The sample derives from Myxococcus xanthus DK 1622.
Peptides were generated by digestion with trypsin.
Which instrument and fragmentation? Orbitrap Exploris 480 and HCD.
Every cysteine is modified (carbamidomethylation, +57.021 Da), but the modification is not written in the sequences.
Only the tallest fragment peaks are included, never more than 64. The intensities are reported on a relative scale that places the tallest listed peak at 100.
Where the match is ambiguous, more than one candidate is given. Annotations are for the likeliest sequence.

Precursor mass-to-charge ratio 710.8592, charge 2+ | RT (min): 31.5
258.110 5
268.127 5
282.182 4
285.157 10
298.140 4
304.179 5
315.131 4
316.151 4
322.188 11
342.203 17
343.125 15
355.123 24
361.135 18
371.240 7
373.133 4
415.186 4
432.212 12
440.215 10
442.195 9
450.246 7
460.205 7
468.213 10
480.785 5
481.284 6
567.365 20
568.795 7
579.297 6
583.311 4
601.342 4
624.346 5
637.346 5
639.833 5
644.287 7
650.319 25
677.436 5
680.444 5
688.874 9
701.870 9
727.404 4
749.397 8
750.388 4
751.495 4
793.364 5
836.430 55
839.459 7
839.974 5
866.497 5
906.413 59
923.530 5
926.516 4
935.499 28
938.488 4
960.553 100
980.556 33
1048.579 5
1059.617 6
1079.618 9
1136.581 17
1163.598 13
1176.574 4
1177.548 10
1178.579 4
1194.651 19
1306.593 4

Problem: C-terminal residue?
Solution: R = arginine.

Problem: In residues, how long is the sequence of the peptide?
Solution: It has 13 residues.

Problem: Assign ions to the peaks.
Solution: [(450.246, "y4"), (579.297, "y5 +E"), (650.319, "y6 +A"), (749.397, "y7 +V"), (836.430, "y8 +S"), (935.499, "y9 +V"), (1048.579, "y10 +L"), (1163.598, "y11 +D"), (258.110, "b2 +EQ"), (373.133, "b3 +D"), (355.123, "b3-H2O"), (468.213, "b4-H2O")]

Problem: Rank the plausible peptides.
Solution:
#1 EQDLVSVAEAFGR (confidence 99%)
Likely co-fragmented peptide: SGSEVPADLLYLR (2+), giving b4 361.135, b5 460.205, y5 677.436, y8 960.553, y9 1059.617